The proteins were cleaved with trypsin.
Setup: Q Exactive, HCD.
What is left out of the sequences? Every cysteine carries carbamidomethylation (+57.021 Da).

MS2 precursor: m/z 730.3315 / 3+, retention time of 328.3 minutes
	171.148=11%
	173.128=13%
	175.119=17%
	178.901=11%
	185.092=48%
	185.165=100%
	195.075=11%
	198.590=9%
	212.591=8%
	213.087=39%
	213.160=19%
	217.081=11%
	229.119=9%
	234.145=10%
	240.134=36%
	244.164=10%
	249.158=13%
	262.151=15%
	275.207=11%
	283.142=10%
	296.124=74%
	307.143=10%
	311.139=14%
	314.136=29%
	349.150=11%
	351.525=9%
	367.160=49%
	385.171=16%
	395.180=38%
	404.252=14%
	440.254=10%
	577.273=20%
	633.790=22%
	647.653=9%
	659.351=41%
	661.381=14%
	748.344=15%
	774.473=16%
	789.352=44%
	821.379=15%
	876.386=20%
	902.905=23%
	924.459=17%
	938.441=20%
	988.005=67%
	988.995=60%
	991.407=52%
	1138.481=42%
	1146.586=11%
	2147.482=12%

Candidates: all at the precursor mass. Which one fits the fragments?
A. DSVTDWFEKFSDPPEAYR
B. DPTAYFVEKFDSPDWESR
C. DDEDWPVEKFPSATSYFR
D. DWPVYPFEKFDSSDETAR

DPTAYFVEKFDSPDWESR, choice B. Counting the matched b and y ions gives 1 for A, 15 for B, 1 for C and 1 for D.

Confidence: 0.99
Peak assignments: y1+ (175.119), a2+ (185.092), b2-H2O+ (195.075), b2+ (213.087), int ES (217.081), int VE (229.119), y2+ (262.151), int YF-CO (283.142), b3-H2O+ (296.124), int YF (311.139), b3+ (314.136), b4-H2O+ (367.160), b4+ (385.171), y6++ (395.180), y4+ (577.273), y10++ (633.790), y6+ (789.352), y13++ (821.379), y7+ (876.386), y14++ (902.905), y15++ (938.441), y8+ (991.407), y9+ (1138.481)